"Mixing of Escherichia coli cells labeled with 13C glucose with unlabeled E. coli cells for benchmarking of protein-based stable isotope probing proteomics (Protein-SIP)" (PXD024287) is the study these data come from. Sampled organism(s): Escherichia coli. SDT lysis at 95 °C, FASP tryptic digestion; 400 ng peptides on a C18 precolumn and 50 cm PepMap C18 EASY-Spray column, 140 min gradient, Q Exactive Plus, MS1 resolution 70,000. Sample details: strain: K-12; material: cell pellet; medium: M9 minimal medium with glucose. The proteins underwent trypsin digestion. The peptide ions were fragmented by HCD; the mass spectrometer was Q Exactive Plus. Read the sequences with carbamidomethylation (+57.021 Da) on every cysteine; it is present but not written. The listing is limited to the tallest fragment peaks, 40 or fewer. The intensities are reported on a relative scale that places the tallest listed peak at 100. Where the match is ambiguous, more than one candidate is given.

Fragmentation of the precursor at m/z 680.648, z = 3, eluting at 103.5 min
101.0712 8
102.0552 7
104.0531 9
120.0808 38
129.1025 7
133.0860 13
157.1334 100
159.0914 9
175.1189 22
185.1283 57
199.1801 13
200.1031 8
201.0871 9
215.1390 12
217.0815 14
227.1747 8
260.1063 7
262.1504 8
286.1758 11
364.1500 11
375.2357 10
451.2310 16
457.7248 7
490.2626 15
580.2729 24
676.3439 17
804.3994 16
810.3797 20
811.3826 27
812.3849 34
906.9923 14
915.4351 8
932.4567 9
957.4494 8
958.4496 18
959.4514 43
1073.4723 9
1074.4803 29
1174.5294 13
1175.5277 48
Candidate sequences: {"MQEWFESGLQQWDISR": "firm, 99%"}
Mods: none; Share of listed intensity explained: 26%; From protein: Methionine--tRNA ligase (metG, Q8X7E7); Taxon: Escherichia coli; Precursor neutral mass: 2038.922 Da
Peak assignments: immonium Q = 101.0712, immonium E = 102.0552, immonium M = 104.0531, immonium F = 120.0808, immonium W = 159.0914, y1 = 175.1189, b2 = 260.1063, y2 = 262.1504, int(FES) = 364.1500, y3 = 375.2357, y7-H2O^2+ = 457.7248, y4 = 490.2626, y5 = 676.3439, y6 = 804.3994, y7-NH3 = 915.4351, y7 = 932.4567
Likely interfering peptide: ALTDFMVEFER (2+), giving b2 = 185.1283, b3 = 286.1758, y3 = 451.2310, y4 = 580.2729, y6 = 810.3797, y7 = 957.4494